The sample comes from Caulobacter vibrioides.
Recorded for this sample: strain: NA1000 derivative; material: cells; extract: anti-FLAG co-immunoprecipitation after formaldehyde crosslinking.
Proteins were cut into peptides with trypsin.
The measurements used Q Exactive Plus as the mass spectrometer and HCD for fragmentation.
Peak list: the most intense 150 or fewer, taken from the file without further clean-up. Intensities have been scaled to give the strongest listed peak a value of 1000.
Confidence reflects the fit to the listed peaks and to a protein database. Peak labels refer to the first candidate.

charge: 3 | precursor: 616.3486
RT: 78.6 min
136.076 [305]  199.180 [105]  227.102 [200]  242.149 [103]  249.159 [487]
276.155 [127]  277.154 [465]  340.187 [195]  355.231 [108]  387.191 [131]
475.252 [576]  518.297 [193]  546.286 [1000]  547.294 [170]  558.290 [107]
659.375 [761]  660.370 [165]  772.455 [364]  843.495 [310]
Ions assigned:
Y immonium	136.08
int PE	227.10
int LQ	242.15
a2	249.16
y2	276.16
b2	277.15
int PEI	340.19
int ILQ	355.23
y3-NH3	387.19
y4	475.25
b4	518.30
y5	546.29
y5 isotope	547.29
int PEIFA	558.29
y6	659.38
y7	772.46
y8	843.50
Proposed peptides:
1. YILQPEIFALLAAQEK [99%]
Modifications: none | Elemental formula: C88H139N19O24 | Calculated monoisotopic mass: 1846.0240 Da | Precursor error: -0.0 ppm | Bonds covered: 8 of 15 | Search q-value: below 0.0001 | Source protein: UTP--glucose-1-phosphate uridylyltransferase (CCNA_03752, A0A0H3CCD6) | Location: 216-231 | Observed mass: 1846.024 Da